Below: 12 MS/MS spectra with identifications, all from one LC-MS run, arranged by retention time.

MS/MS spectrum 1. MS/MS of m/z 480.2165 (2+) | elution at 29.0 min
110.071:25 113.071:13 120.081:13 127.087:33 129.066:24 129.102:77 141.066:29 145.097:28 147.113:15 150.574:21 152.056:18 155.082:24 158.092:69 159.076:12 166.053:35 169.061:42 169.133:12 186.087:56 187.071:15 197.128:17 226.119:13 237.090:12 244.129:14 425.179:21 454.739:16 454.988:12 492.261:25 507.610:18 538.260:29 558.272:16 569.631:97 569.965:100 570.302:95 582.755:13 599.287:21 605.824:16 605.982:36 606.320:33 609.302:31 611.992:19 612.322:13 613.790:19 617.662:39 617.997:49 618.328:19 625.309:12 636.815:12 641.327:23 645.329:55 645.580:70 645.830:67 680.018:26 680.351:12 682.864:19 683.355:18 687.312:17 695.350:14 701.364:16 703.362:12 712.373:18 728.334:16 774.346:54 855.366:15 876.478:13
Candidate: NASEAHLAM(+15.99) - secure
Backbone bonds with an ion: 5 of 8
Source protein: Double-stranded RNA-specific editase 1 (ADARB1, P78563)
Precursor neutral mass: 958.418 Da
Order taken from the database: N1-A2, A5-L7
Assigned peaks: y1 (166.053), y2 (237.090), y5 (558.272), y6 (687.312), y7 (774.346), b2 (186.087), b2-17 (169.061), a2 (158.092), H immonium (110.071)

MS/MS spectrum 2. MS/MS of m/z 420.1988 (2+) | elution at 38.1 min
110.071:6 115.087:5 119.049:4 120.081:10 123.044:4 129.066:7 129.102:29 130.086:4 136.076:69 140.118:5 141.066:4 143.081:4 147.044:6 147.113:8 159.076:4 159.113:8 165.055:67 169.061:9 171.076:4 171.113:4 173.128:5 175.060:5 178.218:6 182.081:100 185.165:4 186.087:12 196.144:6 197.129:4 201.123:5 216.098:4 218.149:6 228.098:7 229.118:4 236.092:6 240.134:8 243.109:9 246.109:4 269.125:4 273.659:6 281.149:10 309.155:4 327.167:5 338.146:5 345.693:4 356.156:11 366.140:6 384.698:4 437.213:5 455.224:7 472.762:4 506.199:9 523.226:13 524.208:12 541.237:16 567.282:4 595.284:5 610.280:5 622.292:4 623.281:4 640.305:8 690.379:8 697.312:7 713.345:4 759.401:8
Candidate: GQGASGTVY - secure
Backbone bonds with an ion: 4 of 8
Precursor neutral mass: 838.383 Da
Order taken from the database: G1-Q2, A4-T7
Assigned peaks: y1 (182.081), y2 (281.149), b2 (186.087), b3 (243.109), b2-17 (169.061), b7-18 (541.237), b8-18 (640.305), int(GAS) (216.098), int(SGT-18) (228.098), int(SGT) (246.109), Y immonium (136.076)

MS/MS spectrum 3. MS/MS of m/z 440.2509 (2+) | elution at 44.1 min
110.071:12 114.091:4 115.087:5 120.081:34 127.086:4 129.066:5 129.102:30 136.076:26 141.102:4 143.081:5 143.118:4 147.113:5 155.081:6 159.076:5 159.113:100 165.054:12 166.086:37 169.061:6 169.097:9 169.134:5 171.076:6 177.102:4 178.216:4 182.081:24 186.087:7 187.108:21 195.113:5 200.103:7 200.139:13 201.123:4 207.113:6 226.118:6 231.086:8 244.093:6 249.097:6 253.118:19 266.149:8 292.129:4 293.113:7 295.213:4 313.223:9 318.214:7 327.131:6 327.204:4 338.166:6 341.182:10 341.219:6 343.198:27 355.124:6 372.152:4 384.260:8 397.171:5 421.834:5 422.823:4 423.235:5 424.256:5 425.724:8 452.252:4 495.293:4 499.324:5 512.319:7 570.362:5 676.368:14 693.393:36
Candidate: SVAKIAQY - secure
Backbone bonds with an ion: 4 of 7
Source protein: Nucleoporin p54 (NUP54, Q7Z3B4)
Precursor neutral mass: 878.487 Da
Order taken from the database: S1-V2, A3-I5
Assigned peaks: y1 (182.081), y6 (693.393), b2 (187.108), b5 (499.324), b6 (570.362), y2-18 (292.129), y2-17 (293.113), y6-17 (676.368), b2-18 (169.097), a2 (159.113), int(AKI) (313.223), int(AKIA) (384.260), Y immonium (136.076)

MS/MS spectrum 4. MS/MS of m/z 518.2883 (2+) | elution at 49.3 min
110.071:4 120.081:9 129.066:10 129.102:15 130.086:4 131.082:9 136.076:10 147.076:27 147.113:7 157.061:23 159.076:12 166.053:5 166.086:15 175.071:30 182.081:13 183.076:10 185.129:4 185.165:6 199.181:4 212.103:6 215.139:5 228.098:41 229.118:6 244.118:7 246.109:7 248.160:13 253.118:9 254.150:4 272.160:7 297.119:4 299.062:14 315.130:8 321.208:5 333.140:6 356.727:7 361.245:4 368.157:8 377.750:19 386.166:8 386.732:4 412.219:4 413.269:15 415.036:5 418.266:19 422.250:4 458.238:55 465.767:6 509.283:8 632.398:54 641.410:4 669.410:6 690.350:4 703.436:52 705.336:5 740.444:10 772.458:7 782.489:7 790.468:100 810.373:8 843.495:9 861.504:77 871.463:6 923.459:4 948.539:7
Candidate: SSASALTGLTK - secure
Backbone bonds with an ion: 9 of 10
Source protein: Integrator complex subunit 1 (INTS1, Q8N201)
Precursor neutral mass: 1034.562 Da
Order taken from the database: L6-T7
Assigned peaks: y1 (147.113), y2 (248.160), y3 (361.245), y4 (418.266), y6 (632.398), y7 (703.436), y8 (790.468), y9 (861.504), y10 (948.539), b2 (175.071), b3 (246.109), b4 (333.140), y1-18 (129.102), y1-17 (130.086), y8-18 (772.458), y8-18(2+) (386.732), y9-18 (843.495), y9-18(2+) (422.250), y10-18(2+) (465.767), b2-18 (157.061), b3-18 (228.098), b4-18 (315.130), b5-18 (386.166), a2 (147.076), prec-18(2+) (509.283), int(SA-28) (131.082), int(SA) (159.076), int(AL) (185.129), int(LT) (215.139), int(SAL-18) (254.150), int(SAL) (272.160)

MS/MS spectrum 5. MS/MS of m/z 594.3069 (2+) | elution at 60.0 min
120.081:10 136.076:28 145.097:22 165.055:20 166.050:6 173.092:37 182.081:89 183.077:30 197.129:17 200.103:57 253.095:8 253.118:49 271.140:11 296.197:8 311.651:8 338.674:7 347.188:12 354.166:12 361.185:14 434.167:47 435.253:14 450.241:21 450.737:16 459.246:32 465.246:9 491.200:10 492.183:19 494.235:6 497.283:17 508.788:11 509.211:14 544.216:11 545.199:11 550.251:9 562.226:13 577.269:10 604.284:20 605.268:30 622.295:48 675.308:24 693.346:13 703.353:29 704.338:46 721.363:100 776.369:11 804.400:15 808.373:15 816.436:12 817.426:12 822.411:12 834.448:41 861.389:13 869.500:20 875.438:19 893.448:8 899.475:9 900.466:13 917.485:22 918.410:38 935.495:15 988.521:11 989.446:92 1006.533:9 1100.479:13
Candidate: QQHDIVITAY - secure
Backbone bonds with an ion: 6 of 9
Source protein: Aldo-keto reductase family 1 member D1 (AKR1D1, P51857)
Precursor neutral mass: 1186.599 Da
Order taken from the database: Q1-D4
Assigned peaks: y1 (182.081), y2 (253.118), y3 (354.166), b4 (509.211), b5 (622.295), b5(2+) (311.651), b6 (721.363), b6(2+) (361.185), b7 (834.448), b8 (935.495), b9 (1006.533), b4-18 (491.200), b4-17 (492.183), b5-18 (604.284), b5-17 (605.268), b6-18 (703.353), b6-17 (704.338), b7-18 (816.436), b7-17 (817.426), b8-18 (917.485), b8-18(2+) (459.246), b9-18 (988.521), int(TA-28) (145.097), int(TA) (173.092), int(HD) (253.095), int(HDIV) (465.246), int(QHDI) (494.235), Y immonium (136.076)
Looks chimeric with: AQAGWLQHDY, charge 2, m/z 594.78; its peaks: b2 (200.103), b3 (271.140), y3 (434.167), y4 (562.226), y5 (675.308), y6 (861.389), y7 (918.410), y8 (989.446)

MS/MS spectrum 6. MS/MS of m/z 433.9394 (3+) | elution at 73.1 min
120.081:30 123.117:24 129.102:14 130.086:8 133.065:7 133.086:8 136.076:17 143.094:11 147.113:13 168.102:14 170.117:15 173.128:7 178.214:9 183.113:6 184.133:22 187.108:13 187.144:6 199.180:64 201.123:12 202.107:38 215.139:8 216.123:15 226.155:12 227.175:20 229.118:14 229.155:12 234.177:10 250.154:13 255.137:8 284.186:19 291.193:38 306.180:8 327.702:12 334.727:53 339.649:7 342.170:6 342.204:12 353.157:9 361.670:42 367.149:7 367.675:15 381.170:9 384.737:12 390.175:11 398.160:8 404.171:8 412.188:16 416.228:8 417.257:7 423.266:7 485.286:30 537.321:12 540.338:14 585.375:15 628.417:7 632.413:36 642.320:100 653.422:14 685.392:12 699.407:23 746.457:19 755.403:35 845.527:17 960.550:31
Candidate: ILLDVNPKFLK - secure
Backbone bonds with an ion: 6 of 10
Source protein: Protein-glutamine gamma-glutamyltransferase 2 (TGM2, P21980)
Precursor neutral mass: 1298.796 Da
Order taken from the database: P7-L10
Assigned peaks: y1 (147.113), y5 (632.413), y6 (746.457), y7 (845.527), y7(2+) (423.266), y8 (960.550), y9(2+) (537.321), b2 (227.175), y1-18 (129.102), y1-17 (130.086), a2 (199.180), int(LLD) (342.204), F immonium (120.081)

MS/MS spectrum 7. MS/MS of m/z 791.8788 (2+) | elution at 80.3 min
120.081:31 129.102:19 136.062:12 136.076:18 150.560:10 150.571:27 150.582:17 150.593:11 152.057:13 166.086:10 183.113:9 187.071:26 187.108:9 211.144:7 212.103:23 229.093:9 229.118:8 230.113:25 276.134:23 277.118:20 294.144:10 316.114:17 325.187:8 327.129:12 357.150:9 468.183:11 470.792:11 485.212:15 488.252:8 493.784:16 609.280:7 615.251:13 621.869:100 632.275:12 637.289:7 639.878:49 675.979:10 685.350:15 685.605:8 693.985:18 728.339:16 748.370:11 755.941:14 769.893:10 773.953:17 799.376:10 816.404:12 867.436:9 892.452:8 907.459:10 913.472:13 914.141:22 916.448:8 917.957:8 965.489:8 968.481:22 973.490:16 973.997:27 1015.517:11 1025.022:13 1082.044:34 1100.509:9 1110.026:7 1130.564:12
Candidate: NNQQFLAGTVDTQF - secure
Backbone bonds with an ion: 8 of 13
Source protein: Pyruvate carboxylase, mitochondrial (PC, P11498)
Precursor neutral mass: 1581.743 Da
Order taken from the database: L6-A7, G8-T9, V10-T12
Assigned peaks: y1 (166.086), y2 (294.144), y5 (609.280), b2 (229.093), b3 (357.150), b4 (485.212), b5 (632.275), b7 (816.404), y2-18 (276.134), y2-17 (277.118), b4-17 (468.183), b5-17 (615.251), b6-17 (728.339), b7-17 (799.376), F immonium (120.081)

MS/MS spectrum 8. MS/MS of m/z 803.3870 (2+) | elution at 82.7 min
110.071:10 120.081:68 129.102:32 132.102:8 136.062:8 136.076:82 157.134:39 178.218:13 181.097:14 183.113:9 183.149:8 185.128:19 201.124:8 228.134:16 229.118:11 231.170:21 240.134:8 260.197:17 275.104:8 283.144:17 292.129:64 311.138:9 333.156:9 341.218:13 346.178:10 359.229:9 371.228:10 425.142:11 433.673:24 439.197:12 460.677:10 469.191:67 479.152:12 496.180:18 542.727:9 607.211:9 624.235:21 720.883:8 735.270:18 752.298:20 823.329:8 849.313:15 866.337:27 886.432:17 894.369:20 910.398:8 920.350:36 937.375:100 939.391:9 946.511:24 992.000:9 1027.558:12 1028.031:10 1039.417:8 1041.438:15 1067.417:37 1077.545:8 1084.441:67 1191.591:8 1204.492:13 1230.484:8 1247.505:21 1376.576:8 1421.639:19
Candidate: AIDDNMSLDEIEKL - probable
Backbone bonds with an ion: 6 of 13
Source protein: Carbamoyl-phosphate synthase [ammonia], mitochondrial (CPS1, P31327)
Precursor neutral mass: 1604.759 Da
Order taken from the database: A1-I2, S7-E12
Assigned peaks: y1 (132.102), y2 (260.197), y8 (946.511), y9 (1077.545), y10 (1191.591), y12 (1421.639), b2 (185.128), y3-18 (371.228), a2 (157.134)

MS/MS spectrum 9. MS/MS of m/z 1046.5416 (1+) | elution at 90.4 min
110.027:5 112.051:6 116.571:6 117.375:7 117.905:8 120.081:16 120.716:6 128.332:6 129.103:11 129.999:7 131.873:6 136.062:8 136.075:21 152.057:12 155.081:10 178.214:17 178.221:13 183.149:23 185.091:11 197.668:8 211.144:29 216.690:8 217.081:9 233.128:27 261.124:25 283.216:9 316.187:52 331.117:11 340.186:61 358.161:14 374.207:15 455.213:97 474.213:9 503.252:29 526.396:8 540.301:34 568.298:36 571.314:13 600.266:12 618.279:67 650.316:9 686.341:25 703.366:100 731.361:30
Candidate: YPLEDLPSL - secure
Backbone bonds with an ion: 5 of 8
Source protein: Lysine-specific demethylase 5A (KDM5A, P29375)
Precursor neutral mass: 1045.534 Da
Order taken from the database: Y1-P2, P7-L9
Assigned peaks: y3 (316.187), b2 (261.124), b3 (374.207), b4 (503.252), b5 (618.279), b6 (731.361), b5-18 (600.266), a2 (233.128), a6 (703.366), int(PLE) (340.186), int(LED) (358.161), int(PLED) (455.213), int(PLEDL) (568.298), Y immonium (136.075)

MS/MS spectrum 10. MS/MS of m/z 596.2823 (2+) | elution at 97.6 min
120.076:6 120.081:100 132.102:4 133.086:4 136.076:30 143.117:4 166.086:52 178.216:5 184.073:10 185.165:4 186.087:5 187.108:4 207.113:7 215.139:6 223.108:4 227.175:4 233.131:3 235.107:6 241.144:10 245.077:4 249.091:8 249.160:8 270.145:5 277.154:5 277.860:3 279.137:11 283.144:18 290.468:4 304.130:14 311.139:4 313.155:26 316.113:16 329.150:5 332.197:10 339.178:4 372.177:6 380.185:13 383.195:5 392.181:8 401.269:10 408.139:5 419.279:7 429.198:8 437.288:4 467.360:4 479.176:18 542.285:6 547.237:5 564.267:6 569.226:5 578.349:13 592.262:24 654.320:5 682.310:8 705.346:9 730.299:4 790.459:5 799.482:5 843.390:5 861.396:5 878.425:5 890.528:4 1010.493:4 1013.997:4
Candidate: IYDEAISSFF - secure
Backbone bonds with an ion: 6 of 9
Source protein: Tubulin epsilon chain (TUBE1, Q9UJT0)
Precursor neutral mass: 1190.550 Da
Order taken from the database: I1-Y2, E4-A5
Assigned peaks: y1 (166.086), y2 (313.155), b2 (277.154), b3 (392.181), b5 (592.262), b6 (705.346), b8-18 (861.396), a2 (249.160), a5 (564.267), int(SF-28) (207.113), int(SF) (235.107), int(DE) (245.077), int(DEA) (316.113), int(YDE) (408.139), int(DEAI) (429.198), int(YDEA) (479.176), F immonium (120.081), Y immonium (136.076)

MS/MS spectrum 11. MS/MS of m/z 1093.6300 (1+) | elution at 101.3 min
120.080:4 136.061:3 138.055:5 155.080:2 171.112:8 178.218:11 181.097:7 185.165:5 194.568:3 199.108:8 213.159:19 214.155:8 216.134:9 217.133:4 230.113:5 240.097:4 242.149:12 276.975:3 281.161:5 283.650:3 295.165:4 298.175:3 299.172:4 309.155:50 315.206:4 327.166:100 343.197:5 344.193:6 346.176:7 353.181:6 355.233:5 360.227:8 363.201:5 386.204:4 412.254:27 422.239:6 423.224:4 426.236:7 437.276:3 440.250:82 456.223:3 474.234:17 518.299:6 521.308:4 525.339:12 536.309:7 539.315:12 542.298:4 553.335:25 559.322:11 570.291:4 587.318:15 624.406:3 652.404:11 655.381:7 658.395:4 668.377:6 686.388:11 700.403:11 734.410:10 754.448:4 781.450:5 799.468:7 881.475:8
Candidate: VLFPTQILY - probable
Backbone bonds with an ion: 5 of 8
Source protein: Ceramide synthase 4 (CERS4, Q9HA82)
Precursor neutral mass: 1092.623 Da
Order taken from the database: V1-L2, P4-T5, L8-Y9
Assigned peaks: y2 (295.165), y4 (536.309), y6 (734.410), y7 (881.475), b2 (213.159), b3 (360.227), b6 (686.388), b7 (799.468), y4-18 (518.299), b6-18 (668.377), a2 (185.165), a6 (658.395), F immonium (120.080)

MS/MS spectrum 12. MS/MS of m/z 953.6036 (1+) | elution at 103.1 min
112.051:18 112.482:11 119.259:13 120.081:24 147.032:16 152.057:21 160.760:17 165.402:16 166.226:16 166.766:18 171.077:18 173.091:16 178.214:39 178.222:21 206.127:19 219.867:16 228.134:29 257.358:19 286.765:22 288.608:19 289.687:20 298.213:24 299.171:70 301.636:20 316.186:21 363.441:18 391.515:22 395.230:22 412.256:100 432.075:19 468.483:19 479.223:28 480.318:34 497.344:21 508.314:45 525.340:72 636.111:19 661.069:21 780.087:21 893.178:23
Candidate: NLALLLPTV - probable
Backbone bonds with an ion: 5 of 8
Source protein: Regulator of microtubule dynamics protein 2 (RMDN2, Q96LZ7)
Precursor neutral mass: 952.596 Da
Order taken from the database: N1-L2, P7-V9
Assigned peaks: y3 (316.186), b2 (228.134), b3 (299.171), b4 (412.256), b5 (525.340), b4-17 (395.230), b5-17 (508.314), a5 (497.344), int(LAL) (298.213)

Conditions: Sample species: Homo sapiens. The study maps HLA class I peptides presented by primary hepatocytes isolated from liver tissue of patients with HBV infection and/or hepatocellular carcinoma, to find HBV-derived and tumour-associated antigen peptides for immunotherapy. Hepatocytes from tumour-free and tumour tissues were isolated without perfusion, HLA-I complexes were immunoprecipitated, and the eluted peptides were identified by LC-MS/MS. Experimental condition: extract: HLA-I bound peptides (immunoprecipitation). The spectra come from peptides that were not subjected to protease digestion. Measured on Orbitrap Fusion Lumos (HCD).